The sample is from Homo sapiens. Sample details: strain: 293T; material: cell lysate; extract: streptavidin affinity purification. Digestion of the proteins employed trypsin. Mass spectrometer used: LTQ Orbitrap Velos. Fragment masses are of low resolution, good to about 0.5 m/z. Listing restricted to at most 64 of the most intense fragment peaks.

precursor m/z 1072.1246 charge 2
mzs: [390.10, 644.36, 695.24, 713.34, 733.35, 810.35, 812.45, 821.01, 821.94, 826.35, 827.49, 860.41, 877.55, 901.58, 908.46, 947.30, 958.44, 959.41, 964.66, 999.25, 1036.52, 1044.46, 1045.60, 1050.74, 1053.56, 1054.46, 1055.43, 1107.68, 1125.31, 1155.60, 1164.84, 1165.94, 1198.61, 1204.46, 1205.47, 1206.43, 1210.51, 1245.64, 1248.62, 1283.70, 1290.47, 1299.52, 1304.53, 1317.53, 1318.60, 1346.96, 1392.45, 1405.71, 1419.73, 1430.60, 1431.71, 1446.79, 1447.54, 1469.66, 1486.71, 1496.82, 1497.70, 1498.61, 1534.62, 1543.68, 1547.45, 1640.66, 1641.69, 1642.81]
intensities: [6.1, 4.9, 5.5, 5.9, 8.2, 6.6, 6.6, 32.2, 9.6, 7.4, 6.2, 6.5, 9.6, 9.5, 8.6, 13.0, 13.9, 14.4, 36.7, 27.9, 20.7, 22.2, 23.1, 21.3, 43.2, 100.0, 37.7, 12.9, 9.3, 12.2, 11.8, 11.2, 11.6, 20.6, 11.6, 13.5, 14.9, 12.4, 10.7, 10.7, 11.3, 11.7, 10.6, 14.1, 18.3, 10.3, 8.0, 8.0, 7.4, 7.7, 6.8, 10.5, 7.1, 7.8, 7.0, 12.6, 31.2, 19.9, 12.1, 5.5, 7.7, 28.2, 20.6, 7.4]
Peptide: EFLLPLLIEKVDSEVLSAK
How sure: 0.90
Molecular formula: C100H167N21O30
Precursor mass error: +7.4 ppm
Bonds covered: 9 of 18
Observed mass: 2142.235 Da
Specificity: one end was not made by the enzyme
What each peak is: 390.10 [b3+], 695.24 [b6-H2O+], 713.34 [b6+], 733.35 [y7+], 821.01 [y15++], 826.35 [b7+], 877.55 [y16++], 947.30 [y9+], 1204.46 [y11+], 1205.47 [y11+ isotope], 1299.52 [y12-H2O+], 1317.53 [y12+], 1430.60 [y13+], 1431.71 [y13+ isotope], 1469.66 [a13+], 1497.70 [b13+], 1498.61 [b13+ isotope], 1543.68 [y14+], 1640.66 [y15+], 1641.69 [y15+ isotope]